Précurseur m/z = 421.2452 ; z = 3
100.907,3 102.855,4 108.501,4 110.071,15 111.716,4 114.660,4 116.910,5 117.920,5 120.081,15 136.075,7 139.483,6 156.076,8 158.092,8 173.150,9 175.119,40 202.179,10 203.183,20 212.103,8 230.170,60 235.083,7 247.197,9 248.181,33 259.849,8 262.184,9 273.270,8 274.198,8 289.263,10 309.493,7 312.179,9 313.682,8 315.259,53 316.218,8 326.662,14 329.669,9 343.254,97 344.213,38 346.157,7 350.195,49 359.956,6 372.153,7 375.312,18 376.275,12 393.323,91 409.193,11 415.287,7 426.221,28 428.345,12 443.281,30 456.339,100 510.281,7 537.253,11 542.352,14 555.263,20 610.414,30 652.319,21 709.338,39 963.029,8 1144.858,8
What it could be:
- [TMT6plex]-LIPGPENHR (confidence 0.99)
Calculated mass: 1260.7142 Da
Intensity explained: 51%
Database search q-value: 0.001
Peak labels: 110.07 (imm. H); 158.09 (y1-NH3); 175.12 (y1); 230.17 (whole tag); 312.18 (y2); 315.26 (a1); 326.66 (y5++); 343.25 (b1); 409.19 (y3-NH3); 426.22 (y3); 428.35 (a2); 456.34 (b2); 537.25 (y4-H2O); 555.26 (y4); 610.41 (b4); 652.32 (y5); 709.34 (y6)

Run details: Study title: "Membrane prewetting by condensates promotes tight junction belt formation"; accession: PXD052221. Sample from Canis lupus familiaris. Digestion: trypsin. Analysis was carried out on Orbitrap Fusion Lumos.